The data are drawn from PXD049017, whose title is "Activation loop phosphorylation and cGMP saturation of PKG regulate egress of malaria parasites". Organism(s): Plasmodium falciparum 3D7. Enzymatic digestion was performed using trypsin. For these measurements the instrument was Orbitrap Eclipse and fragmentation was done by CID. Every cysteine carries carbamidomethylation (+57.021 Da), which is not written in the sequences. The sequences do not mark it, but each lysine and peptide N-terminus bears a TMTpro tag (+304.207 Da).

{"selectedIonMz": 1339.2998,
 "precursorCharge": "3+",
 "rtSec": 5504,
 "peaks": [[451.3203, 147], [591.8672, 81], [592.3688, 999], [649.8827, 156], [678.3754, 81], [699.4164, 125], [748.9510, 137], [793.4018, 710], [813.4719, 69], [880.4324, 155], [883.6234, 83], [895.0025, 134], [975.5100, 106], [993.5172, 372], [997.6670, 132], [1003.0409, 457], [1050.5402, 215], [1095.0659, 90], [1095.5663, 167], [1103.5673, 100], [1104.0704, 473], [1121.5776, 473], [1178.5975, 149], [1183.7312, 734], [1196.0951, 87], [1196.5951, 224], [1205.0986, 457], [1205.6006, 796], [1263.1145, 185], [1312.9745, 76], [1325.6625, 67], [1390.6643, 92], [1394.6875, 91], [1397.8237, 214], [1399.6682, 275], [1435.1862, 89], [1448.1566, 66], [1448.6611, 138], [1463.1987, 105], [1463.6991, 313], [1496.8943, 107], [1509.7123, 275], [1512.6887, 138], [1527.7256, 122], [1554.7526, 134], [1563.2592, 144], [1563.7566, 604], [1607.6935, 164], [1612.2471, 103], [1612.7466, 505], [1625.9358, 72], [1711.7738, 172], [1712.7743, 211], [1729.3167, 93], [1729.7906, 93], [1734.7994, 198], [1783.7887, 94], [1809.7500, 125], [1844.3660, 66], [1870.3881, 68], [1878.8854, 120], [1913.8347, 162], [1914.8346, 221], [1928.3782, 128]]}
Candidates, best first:
* SASQDSLGAGFS[+79.9663]DSDSDSEYEVVDGENKK	low, 45%
* SASQDSLGAGFSDSDS[+79.9663]DSEYEVVDGENKK	very low, 25%
* SASQDSLGAGFSDS[+79.9663]DSDSEYEVVDGENKK	very low, 25%
Source protein: Rhoptry neck protein 2 (PF3D7_1452000, Q8IKV6)
Location: 764-792
Protein's organism: Plasmodium falciparum
Observed mass: 4014.878 Da
Annotation (top candidate):
y1 451.32
y5++ 592.37
y6++ 649.88
b4 678.38
y7++ 699.42
y8++ 748.95
b5 793.40
y9++ 813.47
b6 880.43
y2 883.62
y10++ 895.00
b7-H2O 975.51
b7 993.52
y3 997.67
y12++ 1003.04
b8 1050.54
y14-H2O++ 1095.07
y14-NH3++ 1095.57
b9-H2O 1103.57
y14++ 1104.07
b9 1121.58
b10 1178.60
y5 1183.73
y16-H2O++ 1196.10
y16-NH3++ 1196.60
y16++ 1205.10
y16++ isotope 1205.60
b11 1325.66
b12-H3PO4 1394.69
y7 1397.82
y20++ 1448.16
y20++ isotope 1448.66
y22-H3PO4++ 1463.20
y22-H3PO4++ isotope 1463.70
y8 1496.89
b13-H3PO4 1509.71
y24-H3PO4++ 1563.26
b13 1607.69
y24++ 1612.25
y9 1625.94
b15-H3PO4 1711.77
b15-H3PO4 isotope 1712.77
b15 1809.75
b17-H3PO4 1913.83
b17-H3PO4 isotope 1914.83